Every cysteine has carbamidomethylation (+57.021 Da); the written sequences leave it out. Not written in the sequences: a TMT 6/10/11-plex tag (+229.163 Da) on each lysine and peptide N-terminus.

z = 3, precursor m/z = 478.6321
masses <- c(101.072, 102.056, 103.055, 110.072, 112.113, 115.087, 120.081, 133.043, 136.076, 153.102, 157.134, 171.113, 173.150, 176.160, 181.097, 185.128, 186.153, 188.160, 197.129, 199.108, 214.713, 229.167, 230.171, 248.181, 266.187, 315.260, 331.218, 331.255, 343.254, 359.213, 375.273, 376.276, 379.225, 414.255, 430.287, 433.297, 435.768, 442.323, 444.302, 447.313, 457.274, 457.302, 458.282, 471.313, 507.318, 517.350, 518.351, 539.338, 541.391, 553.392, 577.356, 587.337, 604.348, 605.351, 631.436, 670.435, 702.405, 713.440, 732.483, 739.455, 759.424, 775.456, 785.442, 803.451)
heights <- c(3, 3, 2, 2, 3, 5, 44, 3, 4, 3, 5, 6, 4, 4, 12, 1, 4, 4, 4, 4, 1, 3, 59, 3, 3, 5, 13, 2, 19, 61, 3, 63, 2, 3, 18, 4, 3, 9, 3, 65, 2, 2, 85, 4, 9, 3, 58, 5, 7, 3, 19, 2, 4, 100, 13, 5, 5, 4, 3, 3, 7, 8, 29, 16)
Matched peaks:
y_1	376.276
y_2	447.313
y_3	518.351
y_4	631.436
y_5	732.483
b_1	359.213
b_2	458.282
b_3	605.351
b_4	702.405
b_5	803.451
b_3-H2O	587.337
b_5-H2O	785.442
a_1	331.218
a_2	430.287
a_3	577.356
a_5	775.456
LA-CO internal	157.134
PT-CO internal	171.113
PT-H2O internal	181.097
LA internal	185.128
PT internal	199.108
E immonium	102.056
F immonium	120.081
whole tag	230.171
Possible identities:
- EVFPTLAAK (0.99)
Precursor error: +3.4 ppm; Intensity explained: 81%; Backbone bonds with an ion: 8 of 8; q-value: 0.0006; Protein's organism: Mus musculus

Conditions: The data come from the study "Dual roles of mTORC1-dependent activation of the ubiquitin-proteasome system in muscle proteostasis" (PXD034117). The sample originates from Mus musculus. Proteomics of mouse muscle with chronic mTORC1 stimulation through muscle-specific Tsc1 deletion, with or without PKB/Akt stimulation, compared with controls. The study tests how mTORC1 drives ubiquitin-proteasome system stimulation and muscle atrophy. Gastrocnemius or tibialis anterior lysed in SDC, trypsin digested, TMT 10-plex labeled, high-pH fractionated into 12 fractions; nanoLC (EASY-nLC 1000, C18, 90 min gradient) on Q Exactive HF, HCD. Conditions of this sample: material: skeletal muscle. Peptides were generated by digestion with trypsin. Measurements were performed with Q Exactive HF as the instrument.